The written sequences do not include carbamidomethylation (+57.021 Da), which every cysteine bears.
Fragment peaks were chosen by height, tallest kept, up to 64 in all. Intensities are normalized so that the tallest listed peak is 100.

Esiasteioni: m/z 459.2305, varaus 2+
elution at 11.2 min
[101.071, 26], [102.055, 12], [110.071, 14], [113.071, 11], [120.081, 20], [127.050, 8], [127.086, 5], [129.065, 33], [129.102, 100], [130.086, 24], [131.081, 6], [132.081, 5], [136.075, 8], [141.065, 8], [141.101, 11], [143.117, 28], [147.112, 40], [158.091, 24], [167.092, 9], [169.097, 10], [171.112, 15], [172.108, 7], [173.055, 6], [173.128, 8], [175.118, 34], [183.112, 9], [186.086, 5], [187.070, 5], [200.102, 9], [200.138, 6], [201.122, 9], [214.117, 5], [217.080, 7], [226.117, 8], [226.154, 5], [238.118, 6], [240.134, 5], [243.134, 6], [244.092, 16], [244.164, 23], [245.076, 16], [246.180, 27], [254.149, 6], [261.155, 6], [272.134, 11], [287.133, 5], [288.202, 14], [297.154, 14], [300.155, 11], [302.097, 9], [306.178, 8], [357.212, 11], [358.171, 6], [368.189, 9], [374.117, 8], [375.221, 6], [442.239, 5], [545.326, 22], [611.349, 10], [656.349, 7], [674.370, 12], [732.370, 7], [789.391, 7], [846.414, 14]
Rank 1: AGDEGLEVK
Assignment confidence: near certain
Mods: none | Elemental formula: C38H64N10O16 | Monoisotopic mass: 916.4502 Da | Intensity explained: 44% | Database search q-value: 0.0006 | Observed mass: 916.446 Da | Order taken from the database: G5-L6
Ions assigned: 129.102 [y_1-H2O], 147.112 [y_1], 129.065 [b_2], 246.180 [y_2], 101.071 [a_2], 130.086 [y_1-NH3], 545.326 [y_5], 244.092 [b_3], 846.414 [y_8], 674.370 [y_6], 102.055 [immonium E], 300.155 [EGL internal], 357.212 [y_3-H2O], 302.097 [GDE internal], 656.349 [y_6-H2O], 789.391 [y_7], 375.221 [y_3]

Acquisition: Protein digestion was performed with trypsin. Fragmentation by HCD; spectra measured on Q Exactive HF.